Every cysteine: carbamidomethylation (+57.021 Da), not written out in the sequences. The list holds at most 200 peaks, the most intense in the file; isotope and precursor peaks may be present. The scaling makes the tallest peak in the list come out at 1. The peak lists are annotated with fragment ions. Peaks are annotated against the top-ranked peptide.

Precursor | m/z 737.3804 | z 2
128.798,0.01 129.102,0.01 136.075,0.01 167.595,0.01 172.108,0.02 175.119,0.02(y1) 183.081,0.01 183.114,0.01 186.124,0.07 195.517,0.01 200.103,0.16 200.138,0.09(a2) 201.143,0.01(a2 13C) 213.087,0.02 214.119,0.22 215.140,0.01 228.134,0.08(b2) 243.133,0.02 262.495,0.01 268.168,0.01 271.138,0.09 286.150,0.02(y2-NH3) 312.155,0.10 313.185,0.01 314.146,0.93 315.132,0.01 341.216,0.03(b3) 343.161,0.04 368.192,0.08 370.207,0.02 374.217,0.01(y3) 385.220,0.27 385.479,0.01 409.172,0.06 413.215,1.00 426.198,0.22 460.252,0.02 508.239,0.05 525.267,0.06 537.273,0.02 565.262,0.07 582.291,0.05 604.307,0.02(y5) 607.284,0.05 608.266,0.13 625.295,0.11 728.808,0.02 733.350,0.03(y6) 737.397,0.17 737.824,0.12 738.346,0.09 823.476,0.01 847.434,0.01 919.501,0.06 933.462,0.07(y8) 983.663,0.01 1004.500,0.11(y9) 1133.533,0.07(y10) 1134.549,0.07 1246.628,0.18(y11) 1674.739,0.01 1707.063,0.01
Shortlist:
  NILEASIETEAQR: 90%
Mods: none
Calculated mass: 1472.7471 Da
Precursor error: -0.6 ppm
Intensity explained: 14%
From protein: Uncharacterized protein LOC113493553 (LOC113493553, A0A7E5VGM1)
Position in protein: 552-564
Taxon: Trichoplusia ni
Observed mass: 1472.746 Da
Residues the ladder does not order: N1-I2, S6-I7, T9-E10, A11-Q12

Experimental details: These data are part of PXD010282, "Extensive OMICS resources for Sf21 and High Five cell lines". The study covers Spodoptera frugiperda and Trichoplusia ni. Sample details: strain: High Five; material: cells; extract: tryptic peptides, high pH reversed-phase prefractionated; method: MaxQuant Andromeda peak list, HCD FTMS. enzyme=trypsin. The peak lists were processed by MaxQuant, which moves fragments of known charge to their 1+ m/z.